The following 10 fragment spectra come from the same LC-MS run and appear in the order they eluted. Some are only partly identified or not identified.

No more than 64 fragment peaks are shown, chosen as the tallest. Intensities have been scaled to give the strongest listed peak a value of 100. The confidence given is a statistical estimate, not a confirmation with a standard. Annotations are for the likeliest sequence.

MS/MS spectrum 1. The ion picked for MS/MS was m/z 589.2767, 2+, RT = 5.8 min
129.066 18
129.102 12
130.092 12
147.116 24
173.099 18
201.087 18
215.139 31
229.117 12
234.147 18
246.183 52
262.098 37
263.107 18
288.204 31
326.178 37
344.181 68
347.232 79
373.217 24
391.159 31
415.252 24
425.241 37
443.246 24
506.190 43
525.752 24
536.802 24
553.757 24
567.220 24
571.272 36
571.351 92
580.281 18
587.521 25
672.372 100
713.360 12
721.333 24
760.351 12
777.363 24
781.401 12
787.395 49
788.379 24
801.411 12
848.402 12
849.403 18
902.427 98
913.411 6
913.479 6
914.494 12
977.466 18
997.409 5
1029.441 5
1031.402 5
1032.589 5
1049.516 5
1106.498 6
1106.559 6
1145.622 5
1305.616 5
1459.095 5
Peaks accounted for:
147.116: y1
672.372: y6
787.395: y7
902.427: y8
1106.498: y10
553.757: y10^2
129.066: b2
391.159: b4
506.190: b5
129.102: y1-H2O
580.281: precursor-H2O^2
Likeliest peptide: AGFDDPENGKK (confidence 99%)
PTMs: none; Elemental formula: C50H76N14O19; Share of listed intensity explained: 30%; Residues the ladder does not order: P6-K10

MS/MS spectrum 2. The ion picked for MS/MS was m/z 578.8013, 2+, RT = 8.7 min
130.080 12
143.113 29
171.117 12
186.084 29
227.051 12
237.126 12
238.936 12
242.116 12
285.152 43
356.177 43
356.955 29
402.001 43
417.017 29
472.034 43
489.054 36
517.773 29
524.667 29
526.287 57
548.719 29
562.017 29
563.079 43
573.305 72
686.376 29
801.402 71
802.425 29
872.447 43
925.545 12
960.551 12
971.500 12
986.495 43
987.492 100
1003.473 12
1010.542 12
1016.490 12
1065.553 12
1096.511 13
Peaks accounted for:
573.305: y6
686.376: y7
801.402: y8
872.447: y9
986.495: y10
285.152: b3
Likeliest peptide: AVNADIPNGSAK (confidence 90%)
PTMs: none; Elemental formula: C48H81N15O18; Share of listed intensity explained: 28%; Residues the ladder does not order: A1-V2, P7-K12

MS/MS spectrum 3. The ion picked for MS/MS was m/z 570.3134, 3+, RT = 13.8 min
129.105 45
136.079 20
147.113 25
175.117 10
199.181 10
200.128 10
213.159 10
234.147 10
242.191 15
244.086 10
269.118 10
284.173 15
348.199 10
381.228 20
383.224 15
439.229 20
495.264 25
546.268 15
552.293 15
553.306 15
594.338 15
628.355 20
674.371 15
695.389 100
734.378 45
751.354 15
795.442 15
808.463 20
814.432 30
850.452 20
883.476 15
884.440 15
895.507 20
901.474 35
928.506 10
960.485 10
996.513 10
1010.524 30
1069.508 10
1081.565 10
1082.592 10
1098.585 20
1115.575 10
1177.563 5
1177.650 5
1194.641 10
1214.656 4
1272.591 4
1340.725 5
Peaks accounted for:
147.113: y1
284.173: y2
381.228: y3
495.264: y4
594.338: y5
695.389: y6
348.199: y6^2
808.463: y7
895.507: y8
1010.524: y9
1081.565: y10
1194.641: y11
734.378: y14^2
628.355: b6
814.432: b8
901.474: b9
1115.575: b11
1214.656: b12
884.440: b9-NH3
1098.585: b11-NH3
Likeliest peptide: LKGSELADSITVNPHK (confidence 99%)
PTMs: none; Elemental formula: C74H125N21O25; Share of listed intensity explained: 56%; Residues the ladder does not order: L1-K2, G3-E5

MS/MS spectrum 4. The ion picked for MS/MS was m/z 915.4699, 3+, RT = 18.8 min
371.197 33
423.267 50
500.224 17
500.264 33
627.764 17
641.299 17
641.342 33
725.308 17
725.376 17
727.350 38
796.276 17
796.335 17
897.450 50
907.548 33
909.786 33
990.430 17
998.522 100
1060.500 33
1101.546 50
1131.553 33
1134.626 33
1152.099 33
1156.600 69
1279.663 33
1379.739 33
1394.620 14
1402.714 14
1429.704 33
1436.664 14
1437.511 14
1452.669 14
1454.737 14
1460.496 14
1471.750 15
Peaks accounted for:
998.522: y9
1156.600: y11
1429.704: y14
1101.546: y22^2
1279.663: y25^2
1060.500: b10
1131.553: b11
1402.714: b14
1471.750: b15-H2O
909.786: precursor-NH3^3
Likeliest peptide: VSEKVTEAESAIASSVSAPATNEKPNK (confidence 90%)
PTMs: none; Elemental formula: C115H194N32O45; Share of listed intensity explained: 41%; Residues the ladder does not order: V1-S2, E3-V5, T6-S10, I12-A13, S15-V16, S17-A18, P19-K27

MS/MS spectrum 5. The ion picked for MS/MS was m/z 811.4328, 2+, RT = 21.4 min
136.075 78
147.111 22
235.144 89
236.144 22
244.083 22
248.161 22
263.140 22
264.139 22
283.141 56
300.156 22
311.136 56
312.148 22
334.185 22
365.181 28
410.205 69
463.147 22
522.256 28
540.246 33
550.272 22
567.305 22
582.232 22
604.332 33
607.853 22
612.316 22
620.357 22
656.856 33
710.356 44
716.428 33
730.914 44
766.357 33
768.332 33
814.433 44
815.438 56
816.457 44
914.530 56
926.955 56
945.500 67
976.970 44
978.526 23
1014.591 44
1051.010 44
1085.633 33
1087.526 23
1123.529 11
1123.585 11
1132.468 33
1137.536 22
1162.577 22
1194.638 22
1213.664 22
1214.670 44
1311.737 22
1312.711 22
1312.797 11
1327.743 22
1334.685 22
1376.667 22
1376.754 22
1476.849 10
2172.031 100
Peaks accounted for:
147.111: y1
248.161: y2
620.357: y6
814.433: y8
1311.737: y13
311.136: b2
410.205: b3
1194.638: y12-H2O
283.141: a2
300.156: internal VEA
136.075: Imm-Y
Likeliest peptide: YFVEAVVGHASTITK (confidence 90%)
PTMs: none; Elemental formula: C75H116N18O22; Share of listed intensity explained: 22%; Residues the ladder does not order: Y1-F2, E4-V7, G8-H9, A10-I13

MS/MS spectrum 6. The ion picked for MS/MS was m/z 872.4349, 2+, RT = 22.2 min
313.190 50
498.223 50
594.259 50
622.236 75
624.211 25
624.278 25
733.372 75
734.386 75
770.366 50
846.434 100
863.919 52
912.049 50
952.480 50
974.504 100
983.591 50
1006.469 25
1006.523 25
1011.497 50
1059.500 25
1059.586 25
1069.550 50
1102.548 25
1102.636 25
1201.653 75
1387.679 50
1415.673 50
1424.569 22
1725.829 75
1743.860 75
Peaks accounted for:
733.372: y6
846.434: y7
974.504: y8
1201.653: y10
1387.679: y12
770.366: b7
1011.497: b9
863.919: precursor-NH3^2
1743.860: precursor
Likeliest peptide: QLDGENLQLQANWSK (confidence 90%)
PTMs: none; Elemental formula: C75H118N22O26; Share of listed intensity explained: 43%; Residues the ladder does not order: Q1-D3, G4-E5, N6-L7, Q10-K15

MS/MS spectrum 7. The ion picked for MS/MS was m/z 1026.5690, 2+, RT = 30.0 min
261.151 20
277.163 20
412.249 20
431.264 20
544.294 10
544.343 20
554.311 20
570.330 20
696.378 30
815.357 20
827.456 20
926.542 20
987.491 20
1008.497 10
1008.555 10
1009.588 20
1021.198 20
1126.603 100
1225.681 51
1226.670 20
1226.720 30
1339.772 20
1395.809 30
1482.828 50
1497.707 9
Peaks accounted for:
544.343: y6
1126.603: y11
1225.681: y12
1395.809: y14
1482.828: y15
570.330: b6
827.456: b9
926.542: b10
696.378: b8-H2O
Likeliest peptide: GALISQSGIVPEQVEAIAAAK (confidence 90%)
PTMs: none; Elemental formula: C90H154N24O30; Share of listed intensity explained: 54%; Residues the ladder does not order: G1-Q6, G8-I9, P11-E15, A16-K21

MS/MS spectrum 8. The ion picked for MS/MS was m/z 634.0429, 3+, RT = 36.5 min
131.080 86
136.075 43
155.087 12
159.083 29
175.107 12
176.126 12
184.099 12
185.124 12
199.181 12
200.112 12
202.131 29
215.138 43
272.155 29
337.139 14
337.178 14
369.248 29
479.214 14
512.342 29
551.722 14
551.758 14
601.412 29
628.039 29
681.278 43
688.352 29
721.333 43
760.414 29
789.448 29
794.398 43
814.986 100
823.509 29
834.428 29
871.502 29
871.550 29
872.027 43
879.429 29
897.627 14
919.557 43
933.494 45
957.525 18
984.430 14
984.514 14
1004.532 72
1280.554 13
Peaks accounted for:
933.494: y8
1004.532: y9
814.986: y15^2
272.155: b3
131.080: a2
628.039: precursor-H2O^3
Likeliest peptide: SALTLALLLAPAKFDEVK (confidence 60%); anything else (confidence 40%)

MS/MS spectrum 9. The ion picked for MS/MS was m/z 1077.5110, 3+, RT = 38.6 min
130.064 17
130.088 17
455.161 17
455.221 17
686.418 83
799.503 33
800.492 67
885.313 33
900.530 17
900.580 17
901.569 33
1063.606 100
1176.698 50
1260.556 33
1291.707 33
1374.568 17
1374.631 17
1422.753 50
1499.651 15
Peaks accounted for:
686.418: y6
799.503: y7
900.530: y8
1063.606: y9
1176.698: y10
1291.707: y11
1422.753: y12
1260.556: b11
1374.568: b12
130.088: y1-NH3
Likeliest peptide: TNDMNIKNDVDNGEFTMDLYTLPESLLK (confidence 90%)
PTMs: none; Elemental formula: C139H220N34O50S2; Share of listed intensity explained: 65%; Residues the ladder does not order: T1-D11, G13-T16, P23-K28

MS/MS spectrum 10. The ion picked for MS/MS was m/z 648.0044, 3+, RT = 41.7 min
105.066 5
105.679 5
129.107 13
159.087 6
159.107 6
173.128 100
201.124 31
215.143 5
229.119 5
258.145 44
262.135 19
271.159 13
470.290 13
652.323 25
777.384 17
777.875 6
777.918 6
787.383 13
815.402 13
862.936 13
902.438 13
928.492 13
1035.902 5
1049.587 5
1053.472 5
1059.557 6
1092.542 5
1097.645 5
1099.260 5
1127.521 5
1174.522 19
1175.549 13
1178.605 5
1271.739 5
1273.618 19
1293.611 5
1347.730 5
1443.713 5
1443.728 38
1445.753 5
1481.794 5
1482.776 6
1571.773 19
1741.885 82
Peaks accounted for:
262.135: y2
652.323: y5
815.402: y6
928.492: y7
1174.522: y9
1273.618: y10
1443.713: y12
1571.773: y13
1741.885: y15
201.124: b2
258.145: b3
777.384: y13-H2O^2
777.875: y13-NH3^2
862.936: y15-NH3^2
173.128: a2
Likeliest peptide: SIGLQGLVDMLYKFDDK (confidence 99%)
PTMs: none; Elemental formula: C88H140N20O27S; Share of listed intensity explained: 64%; Residues the ladder does not order: S1-I2, G6-L7, D9-M10, K13-D15, D16-K17

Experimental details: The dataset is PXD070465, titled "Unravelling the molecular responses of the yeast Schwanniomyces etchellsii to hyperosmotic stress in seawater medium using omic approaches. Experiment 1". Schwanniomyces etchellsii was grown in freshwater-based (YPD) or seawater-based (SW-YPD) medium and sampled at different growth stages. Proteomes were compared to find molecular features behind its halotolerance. Sample details: organism: Schwanniomyces etchellsii; strain: CECT 11406; material: yeast cells. Cleaved with trypsin. Analysis was carried out on TripleTOF 6600+.